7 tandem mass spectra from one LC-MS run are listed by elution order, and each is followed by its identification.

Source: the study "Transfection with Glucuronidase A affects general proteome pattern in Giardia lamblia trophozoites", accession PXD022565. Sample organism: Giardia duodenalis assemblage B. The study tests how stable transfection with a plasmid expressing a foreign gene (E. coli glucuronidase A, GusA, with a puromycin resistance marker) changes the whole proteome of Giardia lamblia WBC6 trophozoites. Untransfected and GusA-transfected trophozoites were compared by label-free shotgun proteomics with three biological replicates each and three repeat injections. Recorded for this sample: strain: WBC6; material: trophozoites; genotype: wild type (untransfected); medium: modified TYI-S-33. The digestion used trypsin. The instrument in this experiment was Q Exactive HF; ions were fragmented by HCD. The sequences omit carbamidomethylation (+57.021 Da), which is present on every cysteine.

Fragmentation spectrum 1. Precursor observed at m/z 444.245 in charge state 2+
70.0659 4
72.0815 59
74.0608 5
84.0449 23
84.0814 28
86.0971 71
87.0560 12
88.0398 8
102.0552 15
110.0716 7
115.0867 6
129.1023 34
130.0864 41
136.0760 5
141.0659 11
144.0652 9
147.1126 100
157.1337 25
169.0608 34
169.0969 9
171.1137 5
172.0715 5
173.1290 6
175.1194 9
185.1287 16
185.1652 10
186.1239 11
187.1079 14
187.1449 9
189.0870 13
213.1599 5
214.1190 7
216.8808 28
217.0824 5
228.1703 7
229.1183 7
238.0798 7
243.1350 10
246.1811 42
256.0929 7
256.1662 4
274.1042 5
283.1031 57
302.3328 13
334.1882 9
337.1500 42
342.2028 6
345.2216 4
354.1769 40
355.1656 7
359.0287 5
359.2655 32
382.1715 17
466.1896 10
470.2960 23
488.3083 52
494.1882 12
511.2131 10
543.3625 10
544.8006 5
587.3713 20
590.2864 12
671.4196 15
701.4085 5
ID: EGNVELVK
Match confidence: 0.99
Explained peaks: y1+ (147.1126), y2+ (246.1811), y3+ (359.2655), y4+ (488.3083), y5+ (587.3713), y1-H2O+ (129.1023), y1-NH3+ (130.0864), y2-H2O+ (228.1703), y4-H2O+ (470.2960), b2-H2O+ (169.0608), b3-H2O+ (283.1031), b4-H2O+ (382.1715), b5-H2O+ (511.2131), a1+ (102.0552), int GN (172.0715), int LV-CO (185.1652), int NV-CO (186.1239), int LV (213.1599), int NV (214.1190), int VE (229.1183), int EL (243.1350), int VEL (342.2028), imm V (72.0815), imm E-H2O (84.0449), imm K-NH3 (84.0814), imm L/I (86.0971), imm N (87.0560)

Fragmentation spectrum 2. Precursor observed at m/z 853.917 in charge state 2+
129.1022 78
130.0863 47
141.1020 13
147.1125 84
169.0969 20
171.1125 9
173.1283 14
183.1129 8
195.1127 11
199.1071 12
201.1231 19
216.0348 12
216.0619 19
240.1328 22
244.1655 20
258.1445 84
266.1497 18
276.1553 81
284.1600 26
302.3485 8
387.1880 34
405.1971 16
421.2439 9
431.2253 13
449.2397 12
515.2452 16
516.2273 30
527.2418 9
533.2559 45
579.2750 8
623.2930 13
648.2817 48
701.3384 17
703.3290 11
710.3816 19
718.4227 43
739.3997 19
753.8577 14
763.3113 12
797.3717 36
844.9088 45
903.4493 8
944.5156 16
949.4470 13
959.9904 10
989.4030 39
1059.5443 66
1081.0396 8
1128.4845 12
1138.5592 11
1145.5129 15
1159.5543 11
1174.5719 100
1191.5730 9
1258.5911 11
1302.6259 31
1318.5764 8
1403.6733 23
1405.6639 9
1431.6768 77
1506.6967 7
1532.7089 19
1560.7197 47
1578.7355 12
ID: ISTFIRPEDDQEEK
Match confidence: 0.99
Explained peaks: y1+ (147.1125), y2+ (276.1553), y3+ (405.1971), y4+ (533.2559), y5+ (648.2817), y6+ (763.3113), y8+ (989.4030), y9+ (1145.5129), y10+ (1258.5911), y11+ (1405.6639), y11++ (703.3290), y12+ (1506.6967), y12++ (753.8577), y13++ (797.3717), b2+ (201.1231), b4+ (449.2397), b6+ (718.4227), b8+ (944.5156), b9+ (1059.5443), b10+ (1174.5719), b11+ (1302.6259), b12+ (1431.6768), b13+ (1560.7197), y1-H2O+ (129.1022), y1-NH3+ (130.0863), y2-H2O+ (258.1445), y3-H2O+ (387.1880), y4-H2O+ (515.2452), y4-NH3+ (516.2273), y9-NH3+ (1128.4845), b2-H2O+ (183.1129), b3-H2O+ (284.1600), b4-H2O+ (431.2253), b10-NH3++ (579.2750), a2+ (173.1283), a4+ (421.2439), a12+ (1403.6733), precursor-H2O++ (844.9088)

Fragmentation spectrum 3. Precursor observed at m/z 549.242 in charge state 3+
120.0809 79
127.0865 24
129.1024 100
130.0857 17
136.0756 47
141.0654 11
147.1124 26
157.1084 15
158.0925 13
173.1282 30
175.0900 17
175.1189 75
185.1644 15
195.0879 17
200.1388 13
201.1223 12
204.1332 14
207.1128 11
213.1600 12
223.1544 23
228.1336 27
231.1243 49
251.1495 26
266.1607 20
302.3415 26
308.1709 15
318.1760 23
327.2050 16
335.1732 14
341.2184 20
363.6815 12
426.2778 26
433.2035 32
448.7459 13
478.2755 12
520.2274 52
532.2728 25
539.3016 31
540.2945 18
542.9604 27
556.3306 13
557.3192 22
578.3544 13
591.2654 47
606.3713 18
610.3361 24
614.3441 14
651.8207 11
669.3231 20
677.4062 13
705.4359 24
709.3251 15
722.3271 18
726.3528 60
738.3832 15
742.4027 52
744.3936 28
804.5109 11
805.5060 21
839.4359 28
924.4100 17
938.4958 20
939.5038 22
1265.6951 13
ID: AMDKVYSEMAGQCR
Match confidence: 0.90
Explained peaks: y1+ (175.1189), y4+ (520.2274), y5+ (591.2654), y12++ (722.3271), b8+ (924.4100), y1-H2O+ (157.1084), y1-NH3+ (158.0925), a2+ (175.0900), imm Y (136.0756)

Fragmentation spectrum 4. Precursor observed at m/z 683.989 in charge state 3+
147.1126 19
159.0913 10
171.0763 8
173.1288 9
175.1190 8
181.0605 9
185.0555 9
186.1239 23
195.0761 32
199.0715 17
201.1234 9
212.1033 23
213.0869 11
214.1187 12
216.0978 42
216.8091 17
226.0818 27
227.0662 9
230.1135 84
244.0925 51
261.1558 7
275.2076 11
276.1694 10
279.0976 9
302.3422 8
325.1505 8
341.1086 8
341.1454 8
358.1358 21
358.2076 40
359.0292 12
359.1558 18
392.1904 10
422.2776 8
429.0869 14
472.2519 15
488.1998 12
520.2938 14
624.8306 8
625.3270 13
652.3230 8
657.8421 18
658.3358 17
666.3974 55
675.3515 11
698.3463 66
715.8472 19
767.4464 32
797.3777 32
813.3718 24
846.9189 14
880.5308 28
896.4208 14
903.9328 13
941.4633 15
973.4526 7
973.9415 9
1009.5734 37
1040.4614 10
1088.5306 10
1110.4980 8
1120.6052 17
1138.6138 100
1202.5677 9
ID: NENVYDLNFKDPENPNK
Match confidence: 0.99
Explained peaks: y1+ (147.1126), y2+ (261.1558), y3+ (358.2076), y4+ (472.2519), y6+ (698.3463), y7+ (813.3718), y8+ (941.4633), y9+ (1088.5306), y10+ (1202.5677), y11++ (658.3358), y12++ (715.8472), y13++ (797.3777), y14++ (846.9189), y15++ (903.9328), b2+ (244.0925), b3+ (358.1358), b2-H2O+ (226.0818), b2-NH3+ (227.0662), b3-NH3+ (341.1086), a2+ (216.0978), int PEN (341.1454)

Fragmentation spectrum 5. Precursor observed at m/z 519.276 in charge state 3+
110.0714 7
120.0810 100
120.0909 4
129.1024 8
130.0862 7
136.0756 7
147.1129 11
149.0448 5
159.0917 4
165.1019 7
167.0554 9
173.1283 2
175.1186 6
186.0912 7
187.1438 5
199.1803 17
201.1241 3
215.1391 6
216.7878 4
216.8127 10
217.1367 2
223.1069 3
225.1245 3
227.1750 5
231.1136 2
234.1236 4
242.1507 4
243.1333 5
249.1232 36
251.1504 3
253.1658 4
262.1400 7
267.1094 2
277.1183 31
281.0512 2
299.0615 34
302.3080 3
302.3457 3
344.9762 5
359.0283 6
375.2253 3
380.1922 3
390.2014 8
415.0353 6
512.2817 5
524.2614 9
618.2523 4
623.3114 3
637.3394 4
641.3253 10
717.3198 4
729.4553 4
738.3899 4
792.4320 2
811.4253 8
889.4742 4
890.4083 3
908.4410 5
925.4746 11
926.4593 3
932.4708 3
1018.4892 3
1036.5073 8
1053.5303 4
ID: FELIQNGIEHLDK
Match confidence: 0.99
Explained peaks: y1+ (147.1129), y2+ (262.1400), y3+ (375.2253), y4+ (512.2817), y5+ (641.3253), y7+ (811.4253), y8+ (925.4746), y9+ (1053.5303), b2+ (277.1183), b3+ (390.2014), y1-H2O+ (129.1024), y1-NH3+ (130.0862), y5-H2O+ (623.3114), y8-NH3+ (908.4410), y9-NH3+ (1036.5073), a2+ (249.1232), int LI-CO (199.1803), int EL-CO (215.1391), int EL-H2O (225.1245), int LI (227.1750), int IQ (242.1507), int EL (243.1333), int HL (251.1504), int EH (267.1094), int IEH (380.1922), imm H (110.0714), imm F (120.0810)

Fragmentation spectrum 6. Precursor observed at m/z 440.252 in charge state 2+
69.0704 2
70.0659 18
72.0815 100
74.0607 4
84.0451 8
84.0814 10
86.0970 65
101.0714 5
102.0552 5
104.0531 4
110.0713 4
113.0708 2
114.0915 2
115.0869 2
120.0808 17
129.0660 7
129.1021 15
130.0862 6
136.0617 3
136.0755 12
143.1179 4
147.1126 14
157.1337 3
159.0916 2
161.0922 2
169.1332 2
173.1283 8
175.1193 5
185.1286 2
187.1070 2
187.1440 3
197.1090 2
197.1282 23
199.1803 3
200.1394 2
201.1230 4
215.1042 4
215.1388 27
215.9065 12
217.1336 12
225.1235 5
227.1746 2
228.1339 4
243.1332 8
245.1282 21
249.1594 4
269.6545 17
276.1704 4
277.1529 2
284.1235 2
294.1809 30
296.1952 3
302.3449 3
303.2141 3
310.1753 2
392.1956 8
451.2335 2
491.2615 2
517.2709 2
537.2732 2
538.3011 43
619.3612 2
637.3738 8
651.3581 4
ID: EIVPFFK
Match confidence: 0.85
Explained peaks: y1+ (147.1126), y2+ (294.1809), y4+ (538.3011), y4++ (269.6545), y5+ (637.3738), b2+ (243.1332), y1-H2O+ (129.1021), y1-NH3+ (130.0862), y2-H2O+ (276.1704), y2-NH3+ (277.1529), b2-H2O+ (225.1235), a1+ (102.0552), a2+ (215.1388), int VP-CO (169.1332), int VP (197.1282), int PF-CO (217.1336), int PF (245.1282), int PFF (392.1956), int VPFF (491.2615), imm P (70.0659), imm V (72.0815), imm E-H2O (84.0451), imm K-NH3 (84.0814), imm L/I (86.0970), imm F (120.0808)

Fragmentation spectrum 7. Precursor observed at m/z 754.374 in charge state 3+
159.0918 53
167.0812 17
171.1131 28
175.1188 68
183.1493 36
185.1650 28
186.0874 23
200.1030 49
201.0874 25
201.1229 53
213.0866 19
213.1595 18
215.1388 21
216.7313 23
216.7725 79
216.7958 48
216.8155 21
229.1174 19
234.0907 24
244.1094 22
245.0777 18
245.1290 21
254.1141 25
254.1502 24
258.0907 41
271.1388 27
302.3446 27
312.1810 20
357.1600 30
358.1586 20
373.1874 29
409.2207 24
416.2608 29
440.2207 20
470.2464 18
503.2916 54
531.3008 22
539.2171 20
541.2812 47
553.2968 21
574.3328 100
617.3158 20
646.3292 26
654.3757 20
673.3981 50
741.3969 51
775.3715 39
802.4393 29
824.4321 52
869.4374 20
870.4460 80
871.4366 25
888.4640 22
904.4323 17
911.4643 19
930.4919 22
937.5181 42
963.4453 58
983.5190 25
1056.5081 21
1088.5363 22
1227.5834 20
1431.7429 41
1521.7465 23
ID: QAAPCVLFFDEIESITQHR
Match confidence: 0.99
Explained peaks: y1+ (175.1188), y2+ (312.1810), y4+ (541.2812), y5+ (654.3757), y6+ (741.3969), y7+ (870.4460), y8+ (983.5190), y10+ (1227.5834), y12+ (1521.7465), b2+ (200.1030), b3+ (271.1388), b3-NH3+ (254.1141), b8-H2O+ (869.4374), int PCV (357.1600), int DEI (358.1586), int CVL (373.1874), int PCVL (470.2464), int FFDE (539.2171)